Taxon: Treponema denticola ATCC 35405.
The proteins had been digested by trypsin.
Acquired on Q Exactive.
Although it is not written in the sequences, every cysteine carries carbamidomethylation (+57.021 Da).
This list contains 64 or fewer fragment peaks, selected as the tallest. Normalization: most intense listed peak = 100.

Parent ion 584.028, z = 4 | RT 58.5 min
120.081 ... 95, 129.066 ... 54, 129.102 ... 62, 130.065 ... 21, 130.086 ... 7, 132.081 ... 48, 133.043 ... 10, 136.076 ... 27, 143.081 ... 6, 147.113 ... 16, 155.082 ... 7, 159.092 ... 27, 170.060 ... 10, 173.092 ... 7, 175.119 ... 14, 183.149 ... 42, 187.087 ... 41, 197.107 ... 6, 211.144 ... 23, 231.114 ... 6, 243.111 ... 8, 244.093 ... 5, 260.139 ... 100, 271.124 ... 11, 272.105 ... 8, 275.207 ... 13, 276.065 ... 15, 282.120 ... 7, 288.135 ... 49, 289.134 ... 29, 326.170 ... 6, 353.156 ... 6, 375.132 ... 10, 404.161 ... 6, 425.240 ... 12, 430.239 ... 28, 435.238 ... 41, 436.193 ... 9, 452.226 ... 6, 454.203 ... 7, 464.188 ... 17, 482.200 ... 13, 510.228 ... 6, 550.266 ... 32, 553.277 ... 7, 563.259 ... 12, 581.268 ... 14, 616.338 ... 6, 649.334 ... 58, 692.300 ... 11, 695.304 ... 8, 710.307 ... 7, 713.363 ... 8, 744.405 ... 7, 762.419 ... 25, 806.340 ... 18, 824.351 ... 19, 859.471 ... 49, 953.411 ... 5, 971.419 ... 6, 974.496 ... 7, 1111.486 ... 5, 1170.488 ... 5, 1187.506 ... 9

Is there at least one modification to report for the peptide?
Modifications to report: none.

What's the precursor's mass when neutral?
It comes to 2332.083 Da, via (m/z − 1.00728) × 4.

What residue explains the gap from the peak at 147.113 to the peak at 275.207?
It works out to 128.094, which fits lysine (K) (residue mass 128.095).

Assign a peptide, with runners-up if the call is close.
#1 TWEASGHVENFTDPLVDCKK (confidence 0.99)

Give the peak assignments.
120.081 [immonium F]; 129.102 [y1-H2O]; 130.086 [y1-NH3]; 133.043 [immonium C(cam)]; 147.113 [y1]; 159.092 [immonium W]; 183.149 [internal PL-CO]; 211.144 [internal PL]; 244.093 [internal EN]; 260.139 [a2]; 275.207 [y2]; 276.065 [internal DC]; 282.120 [internal SGH]; 288.135 [b2]; 289.134 [internal CK]; 326.170 [internal DPL]; 353.156 [internal ASGH]; 375.132 [internal VDC]; 404.161 [internal DCK]; 425.240 [internal DPLV]; 430.239 [y7++]; 435.238 [y3]; 550.266 [y4]; 649.334 [y5]; 713.363 [internal PLVDCK]; 744.405 [y6-H2O]; 762.419 [y6]; 859.471 [y7]; 974.496 [y8]; 1111.486 [b10]

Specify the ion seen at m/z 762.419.
At m/z 762.419: y6, corresponding to the last 6 residues (LVDCKK), charge 1+.

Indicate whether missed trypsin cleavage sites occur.
1 found, after K19.

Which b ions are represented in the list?
b2 and b10.

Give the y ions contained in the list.
y1, y2, y3, y4, y5, y6, y7 and y8.